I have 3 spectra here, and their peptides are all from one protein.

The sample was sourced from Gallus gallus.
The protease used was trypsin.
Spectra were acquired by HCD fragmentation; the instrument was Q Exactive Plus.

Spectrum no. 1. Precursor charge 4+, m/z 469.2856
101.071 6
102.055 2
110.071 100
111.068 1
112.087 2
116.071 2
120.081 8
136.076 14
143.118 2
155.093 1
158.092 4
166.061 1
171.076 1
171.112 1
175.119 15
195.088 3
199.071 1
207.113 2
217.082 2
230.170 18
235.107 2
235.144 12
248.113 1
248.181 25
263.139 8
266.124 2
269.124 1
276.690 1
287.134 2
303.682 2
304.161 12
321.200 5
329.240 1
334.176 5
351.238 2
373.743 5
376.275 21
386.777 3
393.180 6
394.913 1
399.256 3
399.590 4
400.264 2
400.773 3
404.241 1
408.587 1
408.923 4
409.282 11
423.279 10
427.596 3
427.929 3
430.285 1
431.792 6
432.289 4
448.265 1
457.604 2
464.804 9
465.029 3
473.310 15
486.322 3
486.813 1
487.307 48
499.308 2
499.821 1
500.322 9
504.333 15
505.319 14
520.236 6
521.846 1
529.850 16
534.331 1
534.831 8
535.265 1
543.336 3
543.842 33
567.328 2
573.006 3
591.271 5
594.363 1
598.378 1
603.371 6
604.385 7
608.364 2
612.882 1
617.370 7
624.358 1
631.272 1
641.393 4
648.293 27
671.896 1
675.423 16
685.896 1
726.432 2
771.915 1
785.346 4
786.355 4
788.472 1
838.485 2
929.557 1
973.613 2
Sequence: [TMT6plex]-K[TMT6plex]NVQASFHQK[TMT6plex] (0.99)
Explained peaks: 101.071: imm Q, 110.071: imm H, 120.081: imm F, 207.113: int. SF-CO, 230.170: cleaved tag, 235.107: int. SF, 266.124: int. HQ, 269.124: int. QAS-H2O, 287.134: int. QAS, 321.200: y3++, 351.238: b2++, 376.275: y1+, 400.773: b3++, 457.604: b8+++, 464.804: b4++, 465.029: precursor-NH3++++, 486.322: y2-H2O+, 487.307: y2-NH3+, 500.322: b5++, 504.333: y2+, 534.831: b6-H2O++, 543.842: b6++, 608.364: b7-H2O++, 617.370: b7++, 624.358: y3-NH3+, 641.393: y3+, 685.896: b8++, 788.472: y4+

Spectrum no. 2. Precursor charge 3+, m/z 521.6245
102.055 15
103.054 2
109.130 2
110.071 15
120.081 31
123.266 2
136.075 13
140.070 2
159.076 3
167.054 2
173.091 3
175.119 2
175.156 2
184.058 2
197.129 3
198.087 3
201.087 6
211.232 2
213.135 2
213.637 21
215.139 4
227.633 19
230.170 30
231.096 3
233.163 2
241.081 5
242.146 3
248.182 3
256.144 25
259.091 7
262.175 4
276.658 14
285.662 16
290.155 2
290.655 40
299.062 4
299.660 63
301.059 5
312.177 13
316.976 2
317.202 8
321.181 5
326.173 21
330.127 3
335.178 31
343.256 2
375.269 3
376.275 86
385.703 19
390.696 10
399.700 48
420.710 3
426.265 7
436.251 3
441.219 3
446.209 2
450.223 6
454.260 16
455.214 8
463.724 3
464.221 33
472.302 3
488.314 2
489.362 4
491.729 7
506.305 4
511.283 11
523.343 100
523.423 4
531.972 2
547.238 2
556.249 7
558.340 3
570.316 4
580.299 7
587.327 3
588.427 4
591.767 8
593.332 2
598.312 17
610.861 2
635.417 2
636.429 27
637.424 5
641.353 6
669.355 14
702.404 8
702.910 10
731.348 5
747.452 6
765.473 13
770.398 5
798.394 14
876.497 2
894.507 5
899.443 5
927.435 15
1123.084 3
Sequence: [TMT6plex]-SHGSAEELFK[TMT6plex] (0.99)
Explained peaks: 102.055: imm E, 110.071: imm H, 120.081: imm F, 159.076: int. SA, 173.091: int. AE-CO, 201.087: int. AE, 227.633: b2++, 230.170: cleaved tag, 231.096: int. EE-CO, 241.081: int. EE-H2O, 256.144: b3++, 259.091: int. EE, 262.175: y2++, 290.655: b4-H2O++, 299.660: b4++, 317.202: b1+, 326.173: b5-H2O++, 330.127: int. AEE, 335.178: b5++, 376.275: y1+, 390.696: b6-H2O++, 399.700: b6++, 426.265: a2+, 436.251: b2-H2O+, 454.260: b2+, 455.214: b7-H2O++, 464.221: b7++, 511.283: b3+, 523.343: y2+, 570.316: a4+, 580.299: b4-H2O+, 598.312: b4+, 636.429: y3+, 641.353: a5+, 669.355: b5+, 747.452: y4-H2O+, 765.473: y4+, 770.398: a6+, 798.394: b6+, 876.497: y5-H2O+, 894.507: y5+, 899.443: a7+, 927.435: b7+

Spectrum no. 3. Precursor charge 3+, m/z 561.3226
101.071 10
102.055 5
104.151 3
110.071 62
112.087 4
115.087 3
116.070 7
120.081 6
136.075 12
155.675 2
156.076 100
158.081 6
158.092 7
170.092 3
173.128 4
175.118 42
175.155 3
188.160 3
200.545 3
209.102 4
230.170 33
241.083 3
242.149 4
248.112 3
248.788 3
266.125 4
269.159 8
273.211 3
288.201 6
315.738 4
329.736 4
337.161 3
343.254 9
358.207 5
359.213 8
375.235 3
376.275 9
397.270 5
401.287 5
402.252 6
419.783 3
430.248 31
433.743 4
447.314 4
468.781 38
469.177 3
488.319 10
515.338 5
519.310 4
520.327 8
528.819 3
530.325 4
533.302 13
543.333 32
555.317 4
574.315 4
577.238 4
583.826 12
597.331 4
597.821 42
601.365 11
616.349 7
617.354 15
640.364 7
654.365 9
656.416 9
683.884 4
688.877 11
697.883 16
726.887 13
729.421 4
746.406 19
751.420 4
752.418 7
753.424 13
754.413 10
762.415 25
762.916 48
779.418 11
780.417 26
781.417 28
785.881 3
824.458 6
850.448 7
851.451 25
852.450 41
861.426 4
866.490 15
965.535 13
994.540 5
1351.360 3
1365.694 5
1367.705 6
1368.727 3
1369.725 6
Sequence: [TMT6plex]-AK[TMT6plex]YDEEISLR (0.99)
Explained peaks: 102.055: imm E, 112.087: imm R-NH3, 136.075: imm Y, 158.092: y1-NH3+, 175.118: y1+, 230.170: cleaved tag, 273.211: a1+, 288.201: y2+, 329.736: b2++, 358.207: y3-NH3+, 375.235: y3+, 468.781: b4++, 488.319: y4+, 533.302: b5++, 555.317: precursor-H2O+++, 597.821: b6++, 617.354: y5+, 654.365: b7++, 688.877: b8-H2O++, 697.883: b8++, 746.406: y6+, 754.413: b9++, 861.426: y7+
Probable co-eluting peptide: [TMT6plex]-EALLQEQAHQHQAELLR (4+), giving 401.287: y3+, 430.248: b2+, 530.325: y4+, 543.333: b3+, 601.365: y5+, 656.416: b4+, 729.421: y6+, 994.540: y8+

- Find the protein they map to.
  Early endosome antigen 1 (EEA1, A0A8V0YKN1).

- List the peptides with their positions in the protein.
  SHGSAEELFK (90-99), AKYDEEISLR (216-225), KNVQASFHQK (372-381).

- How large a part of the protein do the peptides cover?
  The protein has 1450 residues and they cover 30 of them (2%).